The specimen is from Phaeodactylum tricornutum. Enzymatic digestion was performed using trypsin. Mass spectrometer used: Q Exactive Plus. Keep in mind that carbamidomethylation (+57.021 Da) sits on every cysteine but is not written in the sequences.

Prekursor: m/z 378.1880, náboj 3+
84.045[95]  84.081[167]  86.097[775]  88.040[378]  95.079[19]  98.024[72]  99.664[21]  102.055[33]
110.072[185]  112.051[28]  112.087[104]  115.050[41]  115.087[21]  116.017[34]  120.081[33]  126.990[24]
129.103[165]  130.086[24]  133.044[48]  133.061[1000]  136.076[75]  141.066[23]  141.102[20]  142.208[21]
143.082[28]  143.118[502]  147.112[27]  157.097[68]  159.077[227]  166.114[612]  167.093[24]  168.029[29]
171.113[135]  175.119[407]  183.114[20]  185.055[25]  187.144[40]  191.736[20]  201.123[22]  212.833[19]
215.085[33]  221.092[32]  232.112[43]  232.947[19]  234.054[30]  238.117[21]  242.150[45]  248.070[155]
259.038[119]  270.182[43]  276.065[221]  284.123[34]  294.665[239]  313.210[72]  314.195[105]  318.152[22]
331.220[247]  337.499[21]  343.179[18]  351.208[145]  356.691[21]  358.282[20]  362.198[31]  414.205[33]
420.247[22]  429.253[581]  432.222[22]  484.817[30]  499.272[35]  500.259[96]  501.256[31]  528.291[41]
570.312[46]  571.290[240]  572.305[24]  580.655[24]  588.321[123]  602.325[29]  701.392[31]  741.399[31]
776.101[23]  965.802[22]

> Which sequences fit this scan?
{"DCVGIAADRR": "99%"}

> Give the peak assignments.
imm(L/I) = 86.097, y2++ = 166.114, y8++ = 429.253, int(GI-CO) = 143.118, y1 = 175.119, a1 = 88.040, y2 = 331.220, y5-NH3 = 571.290, y5++ = 294.665, b2 = 276.065, int(VG-CO) = 129.103, a2 = 248.070, y6++ = 351.208, int(GI) = 171.113, y5 = 588.321, y2-NH3 = 314.195, imm(R-NH3) = 112.087, y4-NH3 = 500.259, y2-H2O = 313.210, int(VG) = 157.097, imm(C(cam)) = 133.044, y5-H2O = 570.312, int(GIA) = 242.150, int(VGI) = 270.182, y4-H2O = 499.272, y7-NH3 = 741.399, int(AA) = 143.082, y8-H2O++ = 420.247, int(AA-CO) = 115.087

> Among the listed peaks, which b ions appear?
b2.

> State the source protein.
Proteasome subunit beta (PHATRDRAFT_30003, B7G8Z3), residues 18 to 27.

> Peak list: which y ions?
y1, y2, y5, y6 and y8.

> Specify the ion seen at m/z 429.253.
The peak at m/z 429.253 comes from y8++, that is, the last 8 residues (VGIAADRR), charge 2+.